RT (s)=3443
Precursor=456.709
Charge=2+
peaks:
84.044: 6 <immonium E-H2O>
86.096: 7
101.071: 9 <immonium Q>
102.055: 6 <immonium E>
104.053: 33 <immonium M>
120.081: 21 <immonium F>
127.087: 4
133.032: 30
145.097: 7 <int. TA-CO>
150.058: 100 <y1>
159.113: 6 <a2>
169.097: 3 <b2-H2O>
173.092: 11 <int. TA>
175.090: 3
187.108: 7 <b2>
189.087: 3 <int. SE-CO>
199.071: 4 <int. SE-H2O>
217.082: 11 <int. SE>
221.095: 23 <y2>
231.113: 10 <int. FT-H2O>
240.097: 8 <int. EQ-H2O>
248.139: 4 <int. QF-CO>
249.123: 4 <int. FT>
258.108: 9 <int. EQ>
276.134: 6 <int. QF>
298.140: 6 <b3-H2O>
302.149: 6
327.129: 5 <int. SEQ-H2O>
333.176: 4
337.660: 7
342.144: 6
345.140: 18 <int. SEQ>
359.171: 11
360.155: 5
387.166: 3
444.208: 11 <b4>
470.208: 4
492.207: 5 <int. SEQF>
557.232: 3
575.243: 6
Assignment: VSEQFTAM (fairly confident)
PTMs: none
Bond coverage: 4 of 7
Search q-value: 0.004

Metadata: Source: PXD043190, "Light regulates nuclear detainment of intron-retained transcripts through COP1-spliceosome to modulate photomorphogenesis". The sample derives from Arabidopsis thaliana. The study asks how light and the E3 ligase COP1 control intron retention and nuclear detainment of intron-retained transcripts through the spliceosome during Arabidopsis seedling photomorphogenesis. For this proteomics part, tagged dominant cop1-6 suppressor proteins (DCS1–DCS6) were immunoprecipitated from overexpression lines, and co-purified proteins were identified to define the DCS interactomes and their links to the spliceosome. Recorded for this sample: genotype: DCS2 overexpression (YFP tag); treatment: immunoprecipitation bait DCS2 (YFP tag). Digestion enzyme: trypsin. Data were collected with HCD fragmentation on Orbitrap Fusion.